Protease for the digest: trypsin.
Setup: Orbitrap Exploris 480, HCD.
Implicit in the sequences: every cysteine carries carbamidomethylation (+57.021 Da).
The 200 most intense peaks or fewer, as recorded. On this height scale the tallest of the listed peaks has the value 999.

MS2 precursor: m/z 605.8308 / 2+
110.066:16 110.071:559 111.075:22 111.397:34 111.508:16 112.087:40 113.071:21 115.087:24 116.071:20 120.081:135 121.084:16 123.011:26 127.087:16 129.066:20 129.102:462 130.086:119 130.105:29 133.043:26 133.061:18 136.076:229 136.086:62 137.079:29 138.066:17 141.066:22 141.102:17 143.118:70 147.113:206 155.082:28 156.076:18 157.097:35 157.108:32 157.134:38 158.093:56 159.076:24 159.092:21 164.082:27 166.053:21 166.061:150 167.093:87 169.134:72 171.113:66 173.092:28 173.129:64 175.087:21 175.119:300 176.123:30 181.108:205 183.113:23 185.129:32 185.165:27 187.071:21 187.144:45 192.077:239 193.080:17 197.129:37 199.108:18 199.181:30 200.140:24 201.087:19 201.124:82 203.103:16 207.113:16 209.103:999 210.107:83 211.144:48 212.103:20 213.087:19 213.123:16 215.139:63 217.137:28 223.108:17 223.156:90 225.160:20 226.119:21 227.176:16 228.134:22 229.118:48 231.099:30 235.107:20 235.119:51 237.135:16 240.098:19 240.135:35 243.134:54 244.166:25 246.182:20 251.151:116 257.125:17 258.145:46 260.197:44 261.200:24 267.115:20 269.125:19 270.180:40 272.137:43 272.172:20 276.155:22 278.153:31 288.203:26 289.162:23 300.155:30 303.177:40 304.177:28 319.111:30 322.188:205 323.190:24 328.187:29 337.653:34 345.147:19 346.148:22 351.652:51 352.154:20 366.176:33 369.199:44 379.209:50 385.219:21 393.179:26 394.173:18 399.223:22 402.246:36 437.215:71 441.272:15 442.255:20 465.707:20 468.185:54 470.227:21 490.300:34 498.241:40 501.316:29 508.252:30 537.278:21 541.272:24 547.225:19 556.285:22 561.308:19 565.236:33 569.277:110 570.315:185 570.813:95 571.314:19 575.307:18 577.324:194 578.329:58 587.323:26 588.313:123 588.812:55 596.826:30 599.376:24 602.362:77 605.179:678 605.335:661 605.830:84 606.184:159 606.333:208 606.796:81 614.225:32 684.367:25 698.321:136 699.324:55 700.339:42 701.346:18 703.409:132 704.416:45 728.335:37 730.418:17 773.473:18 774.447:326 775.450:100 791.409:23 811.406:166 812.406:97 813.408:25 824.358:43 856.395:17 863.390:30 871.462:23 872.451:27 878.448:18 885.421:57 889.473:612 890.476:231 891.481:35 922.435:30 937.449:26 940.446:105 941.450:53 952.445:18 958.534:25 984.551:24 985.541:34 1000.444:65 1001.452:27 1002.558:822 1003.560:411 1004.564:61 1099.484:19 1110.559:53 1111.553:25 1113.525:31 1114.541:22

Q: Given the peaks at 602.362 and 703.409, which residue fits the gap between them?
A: The match is threonine (T): gap 101.047, residue mass 101.048.

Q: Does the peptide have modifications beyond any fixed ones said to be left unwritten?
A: No, there is none to report.

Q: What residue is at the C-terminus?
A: The residue is arginine (R).

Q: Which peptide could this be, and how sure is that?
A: AHLDATTVLNR
Estimated probability: 99%
Close rivals: none close

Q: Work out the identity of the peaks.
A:
| m/z | ion |
|---|---|
| 175.119 | y1 |
| 289.162 | y2 |
| 402.246 | y3 |
| 501.316 | y4 |
| 602.362 | y5 |
| 703.409 | y6 |
| 774.447 | y7 |
| 889.473 | y8 |
| 1002.558 | y9 |
| 570.315 | y10++ |
| 209.103 | b2 |
| 322.188 | b3 |
| 437.215 | b4 |
| 508.252 | b5 |
| 157.108 | y1-H2O |
| 158.093 | y1-NH3 |
| 272.137 | y2-NH3 |
| 385.219 | y3-NH3 |
| 379.209 | y7-NH3++ |
| 871.462 | y8-H2O |
| 872.451 | y8-NH3 |
| 984.551 | y9-H2O |
| 985.541 | y9-NH3 |
| 561.308 | y10-H2O++ |
| 304.177 | b3-H2O |
| 791.409 | b8-H2O |
| 181.108 | a2 |
| 596.826 | precursor-H2O++ |
| 605.830 | precursor++ |
| 155.082 | int(AT-H2O) |
| 159.076 | int(DA-CO) |
| 173.092 | int(AT) |
| 173.129 | int(TV-CO) |
| 183.113 | int(TV-H2O) |
| 187.071 | int(DA) |
| 200.140 | int(LN-CO) |
| 201.124 | int(TV) |
| 203.103 | int(TT) |
| 223.156 | int(HL-CO) |
| 228.134 | int(LN) |
| 229.118 | int(LD) |
| 251.151 | int(HL) |
| 300.155 | int(LDA) |
| 366.176 | int(HLD) |
| 110.071 | imm. H |
| 112.087 | imm. R-NH3 |
| 111.075 | imm. H isotope |
| 176.123 | y1 isotope |
| 210.107 | b2 isotope |
| 323.190 | b3 isotope |
| 570.813 | y10++ isotope |
| 571.314 | y10++ 2nd isotope |
| 704.416 | y6 isotope |
| 775.450 | y7 isotope |
| 890.476 | y8 isotope |
| 891.481 | y8 2nd isotope |
| 1003.560 | y9 isotope |
| 1004.564 | y9 2nd isotope |